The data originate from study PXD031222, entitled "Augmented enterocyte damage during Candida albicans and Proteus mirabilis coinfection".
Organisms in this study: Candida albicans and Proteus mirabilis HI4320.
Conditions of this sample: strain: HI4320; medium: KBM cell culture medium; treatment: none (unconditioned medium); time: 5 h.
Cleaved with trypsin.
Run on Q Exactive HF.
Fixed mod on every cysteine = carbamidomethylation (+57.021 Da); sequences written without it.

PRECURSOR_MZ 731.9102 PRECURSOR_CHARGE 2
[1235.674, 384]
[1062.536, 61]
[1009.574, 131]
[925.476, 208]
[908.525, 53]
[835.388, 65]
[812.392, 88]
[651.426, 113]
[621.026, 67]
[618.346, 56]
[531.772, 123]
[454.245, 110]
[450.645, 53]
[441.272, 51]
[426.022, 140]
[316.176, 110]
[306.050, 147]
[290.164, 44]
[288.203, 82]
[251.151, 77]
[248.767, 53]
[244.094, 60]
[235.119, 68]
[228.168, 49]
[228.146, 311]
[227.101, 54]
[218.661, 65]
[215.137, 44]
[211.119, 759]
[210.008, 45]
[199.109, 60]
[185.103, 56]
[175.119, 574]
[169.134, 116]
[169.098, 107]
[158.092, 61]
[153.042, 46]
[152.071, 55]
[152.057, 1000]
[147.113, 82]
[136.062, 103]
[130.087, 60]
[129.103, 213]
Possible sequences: {"ARPETQELHILR": 0.99}
Mods: none | Formula: C63H107N21O19 | Monoisotopic mass: 1461.8052 Da | Error: +0.4 ppm | Explained intensity: 51% | Backbone bonds with an ion: 8 of 11 | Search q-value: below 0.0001 | Protein: tRNA (cytidine/uridine-2'-O-)-methyltransferase TrmJ (trmJ, B4EZV0) | Position in protein: 219-230 | Measured neutral mass: 1461.806 Da
Identified fragments:
211.119 b2-NH3
175.119 y1
1235.674 y10
228.146 b2
925.476 b8
1009.574 y8
531.772 b9++
651.426 y5
454.245 b4
812.392 b7
288.203 y2
251.151 internal LH
158.092 y1-NH3
1062.536 b9
618.346 y10++
908.525 y7